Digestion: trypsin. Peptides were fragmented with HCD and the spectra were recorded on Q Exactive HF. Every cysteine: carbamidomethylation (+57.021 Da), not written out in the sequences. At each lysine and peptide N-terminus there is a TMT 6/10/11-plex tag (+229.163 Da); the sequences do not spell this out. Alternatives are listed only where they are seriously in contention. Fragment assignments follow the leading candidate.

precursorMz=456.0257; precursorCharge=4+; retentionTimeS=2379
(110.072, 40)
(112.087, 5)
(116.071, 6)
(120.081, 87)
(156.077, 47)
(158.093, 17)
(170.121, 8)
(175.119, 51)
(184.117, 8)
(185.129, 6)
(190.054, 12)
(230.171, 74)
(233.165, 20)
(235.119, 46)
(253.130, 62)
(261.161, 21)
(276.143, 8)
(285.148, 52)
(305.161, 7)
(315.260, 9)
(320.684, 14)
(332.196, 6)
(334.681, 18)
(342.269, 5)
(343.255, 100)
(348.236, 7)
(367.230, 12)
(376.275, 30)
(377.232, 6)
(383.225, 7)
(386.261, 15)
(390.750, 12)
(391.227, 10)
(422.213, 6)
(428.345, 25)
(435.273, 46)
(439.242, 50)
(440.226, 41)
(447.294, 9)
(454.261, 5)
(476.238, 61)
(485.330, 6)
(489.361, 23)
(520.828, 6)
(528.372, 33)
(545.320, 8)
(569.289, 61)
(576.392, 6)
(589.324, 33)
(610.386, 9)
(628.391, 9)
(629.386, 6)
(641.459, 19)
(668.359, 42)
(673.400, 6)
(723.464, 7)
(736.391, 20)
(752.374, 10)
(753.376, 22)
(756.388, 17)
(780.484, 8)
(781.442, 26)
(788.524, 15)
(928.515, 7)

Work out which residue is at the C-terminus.
H, that is, histidine.

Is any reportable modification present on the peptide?
The answer is no.

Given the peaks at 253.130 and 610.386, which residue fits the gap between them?
Gap: 357.256 | Match: lysine (K) with a TMT 6/10/11-plex tag | Residue mass: 357.258

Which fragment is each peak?
156.08 = y1, 253.13 = y2, 610.39 = y3, 390.75 = y5++, 447.29 = y6++, 520.83 = y7++, 367.23 = b1, 184.12 = b1++, 454.26 = b2, 569.29 = b3, 285.15 = b3++, 668.36 = b4, 334.68 = b4++, 781.44 = b5, 391.23 = b5++, 928.52 = b6, 235.12 = y2-H2O, 276.14 = b3-H2O++, 332.20 = internal FLA, 528.37 = internal AVK, 641.46 = internal LAVK, 110.07 = immonium H, 120.08 = immonium F, 230.17 = cleaved tag

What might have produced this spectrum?
HSDVLFLAVKPH (99%)

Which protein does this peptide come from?
Pyrroline-5-carboxylate reductase 2 (Pycr2, Q6AY23), residues 62 to 73 (shared; other genes: 1).

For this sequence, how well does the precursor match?
Theory gives m/z 456.0251; the error is then +1.2 ppm.